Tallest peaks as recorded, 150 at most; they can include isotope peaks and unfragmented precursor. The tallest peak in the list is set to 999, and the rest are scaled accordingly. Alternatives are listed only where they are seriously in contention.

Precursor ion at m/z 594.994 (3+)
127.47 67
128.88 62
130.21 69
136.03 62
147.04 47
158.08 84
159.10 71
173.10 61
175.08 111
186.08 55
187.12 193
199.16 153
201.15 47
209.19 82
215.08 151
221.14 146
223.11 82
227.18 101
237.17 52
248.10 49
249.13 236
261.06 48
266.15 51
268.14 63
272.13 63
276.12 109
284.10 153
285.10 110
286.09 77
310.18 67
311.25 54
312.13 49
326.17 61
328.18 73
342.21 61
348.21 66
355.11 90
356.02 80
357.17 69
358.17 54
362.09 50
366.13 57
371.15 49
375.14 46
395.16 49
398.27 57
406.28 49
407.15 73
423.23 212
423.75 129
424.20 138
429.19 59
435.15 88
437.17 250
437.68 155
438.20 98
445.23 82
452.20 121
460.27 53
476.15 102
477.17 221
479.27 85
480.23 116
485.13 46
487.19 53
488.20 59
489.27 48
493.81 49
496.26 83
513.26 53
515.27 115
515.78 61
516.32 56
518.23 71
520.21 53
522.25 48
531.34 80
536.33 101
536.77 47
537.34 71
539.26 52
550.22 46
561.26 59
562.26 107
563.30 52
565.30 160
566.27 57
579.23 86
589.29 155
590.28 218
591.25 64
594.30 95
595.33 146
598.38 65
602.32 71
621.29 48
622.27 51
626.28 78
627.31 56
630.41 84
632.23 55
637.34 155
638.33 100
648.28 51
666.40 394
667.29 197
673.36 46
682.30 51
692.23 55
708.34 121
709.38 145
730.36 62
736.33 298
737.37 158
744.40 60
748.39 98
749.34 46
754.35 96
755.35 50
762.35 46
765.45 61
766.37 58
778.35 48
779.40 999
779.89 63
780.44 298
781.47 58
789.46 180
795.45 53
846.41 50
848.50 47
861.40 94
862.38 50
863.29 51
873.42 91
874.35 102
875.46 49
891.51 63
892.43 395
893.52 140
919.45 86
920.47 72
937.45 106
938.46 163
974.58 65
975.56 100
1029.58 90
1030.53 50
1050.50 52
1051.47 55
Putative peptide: QHLDLFHIITLYNR
Confidence: high
Other possibilities: none close
PTMs: none
Molecular formula: C83H127N23O21
Calculated monoisotopic mass: 1781.9577 Da
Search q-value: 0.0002
Protein match: Alpha-1,4 glucan phosphorylase (Tery_3694, Q10YB9)
Location: 577-590
Protein's organism: Trichodesmium erythraeum
Measured neutral mass: 1781.960 Da
Order taken from the database: Q1-H2, L3-F6, I9-T10, Y12-N13
Peak annotations: y1 = 175.08, y3 = 452.20, y4 = 565.30, y6 = 779.40, y7 = 892.43, y8 = 1029.58, y8²⁺ = 515.27, b2 = 266.15, b6 = 754.35, b7 = 891.51, y1-NH3 = 158.08, y3-NH3 = 435.15, b2-NH3 = 249.13, b4-H2O = 476.15, b4-NH3 = 477.17, b5-NH3 = 590.28, b6-H2O = 736.33, y5 or b11²⁺ = 666.40, Imm-Y = 136.03, y4 M+1 = 566.27, b5-NH3 M+1 = 591.25, b6-H2O M+1 = 737.37, b6 M+1 = 755.35, y7 M+1 = 893.52, y8 M+1 = 1030.53

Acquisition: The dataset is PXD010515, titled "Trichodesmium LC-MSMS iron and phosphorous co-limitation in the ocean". organism=Trichodesmium erythraeum IMS101. Sample details: strain: IMS101. The peptides come from proteins digested with trypsin. The data come from Orbitrap Fusion. Low-resolution MS/MS; allow 0.5 m/z on fragment masses.